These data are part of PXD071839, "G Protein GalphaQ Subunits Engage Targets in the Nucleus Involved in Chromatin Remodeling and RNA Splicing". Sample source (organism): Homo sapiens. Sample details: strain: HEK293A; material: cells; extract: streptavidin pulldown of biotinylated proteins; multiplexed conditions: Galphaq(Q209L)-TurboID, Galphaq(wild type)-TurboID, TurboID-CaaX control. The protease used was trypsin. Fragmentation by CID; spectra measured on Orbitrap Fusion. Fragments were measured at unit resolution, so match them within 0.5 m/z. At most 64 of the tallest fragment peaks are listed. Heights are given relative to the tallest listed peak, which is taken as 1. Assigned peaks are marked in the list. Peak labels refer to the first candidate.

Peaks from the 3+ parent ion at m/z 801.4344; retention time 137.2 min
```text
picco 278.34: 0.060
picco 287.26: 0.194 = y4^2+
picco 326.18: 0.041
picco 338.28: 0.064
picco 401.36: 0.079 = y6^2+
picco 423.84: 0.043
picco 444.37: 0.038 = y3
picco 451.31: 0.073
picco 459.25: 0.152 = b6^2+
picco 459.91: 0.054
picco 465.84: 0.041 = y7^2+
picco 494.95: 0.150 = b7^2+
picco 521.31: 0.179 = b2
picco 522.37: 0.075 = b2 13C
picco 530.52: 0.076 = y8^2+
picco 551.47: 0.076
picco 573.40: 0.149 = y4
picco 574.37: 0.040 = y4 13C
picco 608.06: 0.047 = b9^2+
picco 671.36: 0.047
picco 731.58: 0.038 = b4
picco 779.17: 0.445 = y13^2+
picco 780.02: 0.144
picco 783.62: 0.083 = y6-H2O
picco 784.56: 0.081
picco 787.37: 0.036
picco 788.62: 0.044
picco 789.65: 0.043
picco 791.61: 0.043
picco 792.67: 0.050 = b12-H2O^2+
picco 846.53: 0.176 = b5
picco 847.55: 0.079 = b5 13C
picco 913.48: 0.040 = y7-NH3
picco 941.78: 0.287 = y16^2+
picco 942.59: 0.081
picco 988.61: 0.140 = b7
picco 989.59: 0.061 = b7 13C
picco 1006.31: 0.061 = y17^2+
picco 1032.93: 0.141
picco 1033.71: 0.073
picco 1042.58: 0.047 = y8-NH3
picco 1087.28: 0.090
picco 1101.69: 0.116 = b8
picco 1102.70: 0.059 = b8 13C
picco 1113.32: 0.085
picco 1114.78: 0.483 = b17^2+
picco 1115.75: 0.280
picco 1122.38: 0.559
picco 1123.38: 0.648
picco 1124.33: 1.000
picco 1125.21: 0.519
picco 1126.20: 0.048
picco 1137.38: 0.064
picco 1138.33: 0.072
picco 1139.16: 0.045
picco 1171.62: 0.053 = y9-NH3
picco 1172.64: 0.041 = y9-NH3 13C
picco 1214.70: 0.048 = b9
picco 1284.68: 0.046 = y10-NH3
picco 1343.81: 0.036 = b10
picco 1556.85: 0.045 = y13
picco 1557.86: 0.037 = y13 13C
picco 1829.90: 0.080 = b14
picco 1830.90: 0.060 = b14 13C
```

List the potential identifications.
(tmtpro)-SEPLDAAIIEEELDELRR, probability 99%

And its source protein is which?
Nesprin-1 (SYNE1, Q8NF91), residues 8177 to 8194.

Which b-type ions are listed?
b2, b4, b5, b6, b7, b8, b9, b10, b14 and b17.